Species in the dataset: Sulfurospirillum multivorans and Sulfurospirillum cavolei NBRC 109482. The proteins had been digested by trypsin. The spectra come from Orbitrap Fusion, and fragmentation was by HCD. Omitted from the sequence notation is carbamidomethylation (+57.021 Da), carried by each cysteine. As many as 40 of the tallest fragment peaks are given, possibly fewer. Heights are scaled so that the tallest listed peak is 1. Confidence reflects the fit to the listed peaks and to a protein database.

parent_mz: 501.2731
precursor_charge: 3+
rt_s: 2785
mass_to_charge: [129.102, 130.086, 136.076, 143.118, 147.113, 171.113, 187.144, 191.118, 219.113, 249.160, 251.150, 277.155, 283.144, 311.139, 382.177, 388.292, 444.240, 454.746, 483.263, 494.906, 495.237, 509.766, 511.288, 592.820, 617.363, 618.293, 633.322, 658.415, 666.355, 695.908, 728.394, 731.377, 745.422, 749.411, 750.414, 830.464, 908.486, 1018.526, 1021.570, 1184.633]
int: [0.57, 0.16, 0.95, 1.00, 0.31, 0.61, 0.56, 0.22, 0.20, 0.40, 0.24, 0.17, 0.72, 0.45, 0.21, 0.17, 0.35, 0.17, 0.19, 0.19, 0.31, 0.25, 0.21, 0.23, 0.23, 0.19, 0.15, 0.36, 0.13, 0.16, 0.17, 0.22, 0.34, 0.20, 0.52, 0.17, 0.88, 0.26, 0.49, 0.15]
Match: VAFYLYQNDKLK
ID confidence: 99%
Not ruled out: -
PTMs: none
Chemical formula: C72H108N16O19
Mass error: -0.1 ppm
Share of listed intensity explained: 68%
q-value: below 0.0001
Protein match: Periplasmic protein (SMUL_0841, A0AA86AKW7)
Residues: 77-88
Organism: Sulfurospirillum multivorans
Observed mass: 1500.797 Da
Residues the ladder does not order: V1-A2, N8-D9, K10-L11
Annotated peaks:
- 143.118: a2
- 136.076: imm Y
- 908.486: y7
- 283.144: FY-CO internal
- 171.113: b2
- 129.102: y1-H2O
- 1021.570: y8
- 311.139: FY internal
- 249.160: YL-CO internal
- 745.422: y6
- 147.113: y1
- 617.363: y5
- 592.820: y9^2
- 191.118: AF-CO internal
- 382.177: AFY internal
- 511.288: y8^2
- 219.113: AF internal
- 454.746: y7^2
- 388.292: y3
- 277.155: YL internal
- 728.394: y6-NH3
- 130.086: y1-NH3
- 1184.633: y9
- 666.355: y10^2